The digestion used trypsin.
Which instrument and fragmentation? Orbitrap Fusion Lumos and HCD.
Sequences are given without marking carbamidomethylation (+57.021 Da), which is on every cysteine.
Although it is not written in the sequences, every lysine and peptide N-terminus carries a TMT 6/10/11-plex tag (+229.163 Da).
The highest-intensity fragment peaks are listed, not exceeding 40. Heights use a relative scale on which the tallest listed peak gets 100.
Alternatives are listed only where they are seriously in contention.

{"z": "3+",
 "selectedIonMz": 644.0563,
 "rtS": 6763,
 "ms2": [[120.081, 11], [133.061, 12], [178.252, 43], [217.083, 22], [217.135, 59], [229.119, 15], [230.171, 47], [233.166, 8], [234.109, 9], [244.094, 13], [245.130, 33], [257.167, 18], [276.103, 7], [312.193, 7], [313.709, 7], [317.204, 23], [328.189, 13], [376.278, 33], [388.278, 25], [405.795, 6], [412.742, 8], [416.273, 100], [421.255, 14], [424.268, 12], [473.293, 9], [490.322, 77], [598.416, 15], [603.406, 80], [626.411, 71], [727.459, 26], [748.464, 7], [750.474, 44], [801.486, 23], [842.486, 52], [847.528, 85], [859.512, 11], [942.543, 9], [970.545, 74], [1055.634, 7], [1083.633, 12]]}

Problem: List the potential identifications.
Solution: SVPLTDQLPFLNK - 0.99

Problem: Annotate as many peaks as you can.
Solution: 416.27 [b2], 847.53 [y5], 603.41 [y3], 490.32 [y2], 970.55 [b7], 626.41 [b4], 217.14 [PF-CO internal], 842.49 [b6], 230.17 [cleaved tag], 750.47 [y4], 245.13 [PF internal], 376.28 [y1], 727.46 [b5], 388.28 [a2], 317.20 [b1], 217.08 [TD internal], 598.42 [a4], 244.09 [DQ internal], 424.27 [y5^2+], 1083.63 [b8], 120.08 [imm F], 473.29 [y2-NH3], 312.19 [PLT internal], 1055.63 [a8]

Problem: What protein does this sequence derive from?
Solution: ATP-dependent helicase/nuclease subunit A (addA, B8FXD7), residues 334 to 346.